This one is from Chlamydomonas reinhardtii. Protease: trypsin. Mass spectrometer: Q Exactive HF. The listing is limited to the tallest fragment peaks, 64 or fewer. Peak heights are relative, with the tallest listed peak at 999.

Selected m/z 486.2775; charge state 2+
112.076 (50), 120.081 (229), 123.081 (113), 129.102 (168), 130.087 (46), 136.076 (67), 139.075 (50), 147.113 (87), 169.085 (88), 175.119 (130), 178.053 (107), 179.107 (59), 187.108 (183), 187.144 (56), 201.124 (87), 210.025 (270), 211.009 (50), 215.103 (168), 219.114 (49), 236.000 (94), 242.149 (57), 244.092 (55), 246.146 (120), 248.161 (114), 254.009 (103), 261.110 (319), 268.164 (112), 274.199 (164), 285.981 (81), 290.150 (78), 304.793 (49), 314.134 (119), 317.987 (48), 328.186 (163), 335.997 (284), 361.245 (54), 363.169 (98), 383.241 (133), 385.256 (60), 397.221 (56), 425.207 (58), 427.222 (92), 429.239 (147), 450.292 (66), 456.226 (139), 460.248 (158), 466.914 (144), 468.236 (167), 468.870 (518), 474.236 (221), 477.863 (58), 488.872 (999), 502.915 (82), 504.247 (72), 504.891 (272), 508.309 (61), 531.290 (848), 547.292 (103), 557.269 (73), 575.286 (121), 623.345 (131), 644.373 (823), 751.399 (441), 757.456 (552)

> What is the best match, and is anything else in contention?
DVLLAGIDR
Probability correct: 0.99

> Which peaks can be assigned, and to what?
y1 at 175.119; a2 at 187.108; b2 at 215.103; LAG internal at 242.149; y2 at 290.150; b3 at 328.186; y4 at 460.248; y5 at 531.290; y6 at 644.373; y7 at 757.456

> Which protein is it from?
Uncharacterized protein (CHLRE_10g443350v5, A0A2K3DAN2), residues 158 to 166.

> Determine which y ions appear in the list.
y1, y2, y4, y5, y6 and y7.